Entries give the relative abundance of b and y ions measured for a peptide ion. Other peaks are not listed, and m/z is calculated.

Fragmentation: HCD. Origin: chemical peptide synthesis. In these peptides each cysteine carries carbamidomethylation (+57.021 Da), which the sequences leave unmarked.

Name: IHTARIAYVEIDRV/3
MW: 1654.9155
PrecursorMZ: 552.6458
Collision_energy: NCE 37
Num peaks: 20
118.086 24 y1+
251.150 357 b2+
274.187 244 y2+
290.172 36 b5++
352.198 24 b3+
382.232 40 b7++
389.214 47 y3+
463.764 15 b8++
502.298 141 y4+
577.819 18 b10++
617.351 15 y10++
631.341 261 y5+
652.870 154 y11++
703.394 999 y12++
730.409 128 y6+
771.923 154 y13++
893.473 70 y7+
926.521 37 b8+
964.510 59 y8+
1077.594 61 y9+

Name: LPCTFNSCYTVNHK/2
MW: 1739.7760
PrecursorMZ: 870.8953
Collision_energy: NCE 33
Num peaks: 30
147.113 138 y1+
211.144 270 b2+
284.172 395 y2+
371.175 309 b3+
398.215 530 y3+
472.222 131 b4+
497.283 154 y4+
561.753 29 y9++
598.331 233 y5+
619.291 41 b5+
635.288 31 y10++
685.812 58 y11++
733.334 93 b6+
761.394 150 y6+
765.827 149 y12++
797.842 67 b13++
814.353 999 y13++
820.366 34 b7+
921.425 183 y7+
980.396 24 b8+
1008.457 370 y8+
1122.500 457 y9+
1143.460 28 b9+
1244.507 29 b10+
1269.568 359 y10+
1343.576 33 b11+
1370.616 410 y11+
1457.619 28 b12+
1530.646 322 y12+
1627.699 31 y13+

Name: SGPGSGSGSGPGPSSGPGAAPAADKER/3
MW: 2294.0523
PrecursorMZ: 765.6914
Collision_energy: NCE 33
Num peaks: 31
145.061 17 b2+
175.119 71 y1+
242.114 59 b3+
299.135 59 b4+
386.167 48 b5+
393.709 340 y7++
429.227 93 y8++
432.257 147 y3+
443.188 33 b6+
530.221 40 b7+
541.783 181 y11++
547.283 42 y4+
570.294 76 y12++
618.321 75 y5+
689.358 110 y6+
705.852 51 y15++
782.889 85 y17++
786.410 999 y7+
811.400 59 y18++
854.916 31 y19++
857.448 278 y8+
883.427 82 y20++
926.943 39 y21++
928.485 79 y9+
955.454 97 y22++
982.422 64 b13+
985.506 140 y10+
1060.978 35 b26++
1082.559 205 y11+
1139.580 121 y12+
1226.612 56 y13+

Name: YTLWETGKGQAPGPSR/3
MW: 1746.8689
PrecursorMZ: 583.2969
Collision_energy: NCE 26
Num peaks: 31
175.119 7 y1+
257.143 202 y5++
265.118 231 b2+
292.661 23 y6++
359.204 27 y3+
378.202 38 b3+
416.225 48 y4+
449.249 15 y9++
477.759 81 y10++
513.278 408 y5+
528.283 297 y11++
564.282 51 b4+
582.788 49 b10++
584.315 194 y6+
592.805 595 y12++
618.306 17 b11++
685.844 999 y13++
693.324 31 b5+
712.374 20 y7+
742.386 889 y14++
769.395 110 y8+
787.386 13 b15++
792.910 218 y15++
794.372 7 b6+
897.490 6 y9+
954.512 26 y10+
1036.510 6 b9+
1055.559 22 y11+
1164.568 13 b10+
1184.602 16 y12+
1235.605 38 b11+

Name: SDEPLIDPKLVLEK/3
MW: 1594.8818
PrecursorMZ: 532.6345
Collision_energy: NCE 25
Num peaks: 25
147.113 18 y1+
203.066 291 b2+
276.155 8 y2+
301.200 1 y5++
332.109 125 b3+
365.247 2 y6++
389.239 11 y3+
413.773 413 y7++
429.162 8 b4+
471.287 64 y8++
488.308 8 y4+
527.829 57 y9++
542.246 16 b5+
584.371 81 y10++
601.392 23 y5+
632.897 999 y11++
655.330 14 b6+
697.419 221 y12++
729.487 5 y6+
754.932 77 y13++
770.357 18 b7+
826.540 64 y7+
941.567 25 y8+
1054.651 25 y9+
1167.735 4 y10+

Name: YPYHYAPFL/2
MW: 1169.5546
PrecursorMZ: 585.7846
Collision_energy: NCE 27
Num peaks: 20
132.102 321 y1+
261.123 32 b2+
279.170 160 y2+
362.658 13 b5++
376.223 484 y3+
398.177 218 b6++
424.187 9 b3+
446.703 468 b7++
447.260 31 y4+
504.253 69 y8++
520.237 92 b8++
561.246 117 b4+
610.324 5 y5+
724.309 98 b5+
747.382 10 y6+
795.346 999 b6+
892.399 73 b7+
910.446 41 y7+
1007.499 67 y8+
1039.467 452 b8+

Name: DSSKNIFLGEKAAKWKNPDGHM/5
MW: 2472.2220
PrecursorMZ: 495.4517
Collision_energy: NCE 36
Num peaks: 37
150.058 854 y1+
203.066 188 b2+
266.622 20 b5++
278.613 224 y5++
287.117 194 y2+
323.164 14 b6++
335.634 23 y6++
344.139 338 y3+
396.698 19 b7++
399.682 101 y7++
418.193 227 b4+
453.240 18 b8++
459.166 82 y4+
461.571 135 y12+++
492.721 68 y8++
497.272 76 b14+++
504.586 24 y13+++
523.593 965 y14+++
532.236 575 b5+
556.218 633 y5+
556.769 59 y9++
561.287 999 y15+++
592.287 111 y10++
610.310 239 y16+++
610.320 239 b11++
627.806 248 y11++
645.320 699 b6+
670.261 283 y6+
686.019 36 y18+++
691.854 139 y12++
756.375 29 y13++
784.886 183 y14++
792.389 105 b7+
798.356 85 y7+
841.428 52 y15++
914.962 36 y16++
984.436 45 y8+

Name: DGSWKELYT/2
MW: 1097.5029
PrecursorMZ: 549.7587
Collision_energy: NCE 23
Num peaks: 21
120.066 999 y1+
173.056 60 b2+
260.088 96 b3+
283.129 566 y2+
352.156 5 b6++
396.213 16 y3+
408.698 113 b7++
420.219 6 y6++
446.167 59 b4+
463.735 90 y7++
490.230 262 b8++
492.245 6 y8++
525.255 15 y4+
574.262 44 b5+
653.350 117 y5+
703.305 91 b6+
816.389 977 b7+
839.430 111 y6+
926.462 43 y7+
979.452 731 b8+
983.483 10 y8+

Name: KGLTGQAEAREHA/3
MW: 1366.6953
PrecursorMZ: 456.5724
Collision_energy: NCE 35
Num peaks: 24
186.124 132 b2+
227.114 303 y2+
292.151 468 y5++
299.208 125 b3+
356.672 102 y6++
392.191 165 y7++
456.220 102 y8++
484.731 471 y9++
506.780 81 b10++
512.258 203 y4+
535.255 806 y10++
571.302 415 b11++
583.295 676 y5+
585.336 216 b6+
591.797 252 y11++
620.307 801 y12++
639.831 85 b12++
656.373 148 b7+
712.337 601 y6+
783.374 999 y7+
785.415 100 b8+
911.433 157 y8+
968.454 446 y9+
1069.502 250 y10+

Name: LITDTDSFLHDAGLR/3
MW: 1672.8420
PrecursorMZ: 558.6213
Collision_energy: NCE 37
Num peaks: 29
175.119 223 y1+
227.175 255 b2+
266.148 5 y5++
288.203 24 y2+
328.223 10 b3+
334.677 300 y6++
345.224 117 y3+
391.219 105 y7++
416.262 836 y4+
443.250 7 b4+
464.754 77 y8++
508.270 216 y9++
531.289 578 y5+
565.783 112 y10++
572.288 5 b10++
616.307 211 y11++
665.320 31 b12++
668.347 999 y6+
673.820 106 y12++
693.830 5 b13++
724.344 159 y13++
780.886 11 y14++
781.432 586 y7+
928.500 258 y8+
1015.532 268 y9+
1130.559 159 y10+
1231.607 91 y11+
1346.634 32 y12+
1447.681 8 y13+

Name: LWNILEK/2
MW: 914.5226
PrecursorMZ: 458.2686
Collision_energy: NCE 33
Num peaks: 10
147.113 159 y1+
276.155 253 y2+
300.171 256 b2+
389.239 449 y3+
401.727 11 y6++
414.214 271 b3+
502.324 168 y4+
527.298 59 b4+
616.366 999 y5+
802.446 787 y6+

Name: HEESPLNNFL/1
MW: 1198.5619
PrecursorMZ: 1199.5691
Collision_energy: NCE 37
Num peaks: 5
267.109 999 b2+
279.170 92 y2+
396.151 325 b3+
483.183 455 b4+
807.363 87 b7+

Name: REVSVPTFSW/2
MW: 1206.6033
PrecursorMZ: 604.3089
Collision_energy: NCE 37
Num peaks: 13
205.097 885 y1+
286.151 43 b2+
292.129 840 y2+
385.214 65 b7++
385.219 65 b3+
439.198 38 y3+
472.251 295 b4+
571.320 999 b5+
637.298 108 y5+
668.373 14 b6+
769.420 587 b7+
916.489 305 b8+
1003.521 267 b9+